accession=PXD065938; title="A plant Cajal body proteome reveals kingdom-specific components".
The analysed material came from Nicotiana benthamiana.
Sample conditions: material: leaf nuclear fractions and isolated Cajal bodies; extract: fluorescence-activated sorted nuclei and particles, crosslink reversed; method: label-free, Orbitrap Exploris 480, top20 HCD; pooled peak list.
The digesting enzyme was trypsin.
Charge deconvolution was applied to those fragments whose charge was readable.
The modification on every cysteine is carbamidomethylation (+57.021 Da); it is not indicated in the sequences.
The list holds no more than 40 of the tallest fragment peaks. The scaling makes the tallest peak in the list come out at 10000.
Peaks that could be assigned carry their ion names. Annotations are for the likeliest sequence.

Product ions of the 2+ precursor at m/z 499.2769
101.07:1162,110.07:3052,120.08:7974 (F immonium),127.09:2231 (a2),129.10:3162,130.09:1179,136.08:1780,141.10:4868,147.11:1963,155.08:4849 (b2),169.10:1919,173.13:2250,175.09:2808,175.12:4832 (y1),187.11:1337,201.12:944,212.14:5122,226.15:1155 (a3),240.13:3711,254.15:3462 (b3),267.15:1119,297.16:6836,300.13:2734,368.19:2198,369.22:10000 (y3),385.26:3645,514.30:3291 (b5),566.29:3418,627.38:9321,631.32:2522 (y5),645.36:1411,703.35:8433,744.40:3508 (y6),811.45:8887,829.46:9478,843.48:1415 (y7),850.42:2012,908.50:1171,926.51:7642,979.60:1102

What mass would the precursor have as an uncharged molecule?
Evaluating 2 × (m/z − 1.00728) gives 996.539 Da.

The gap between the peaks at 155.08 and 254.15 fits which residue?
The match is valine (V): gap 99.07, residue mass 99.07.

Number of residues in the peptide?
A total of 9 residues.

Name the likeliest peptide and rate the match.
#1 GPVIFDPPR (99%)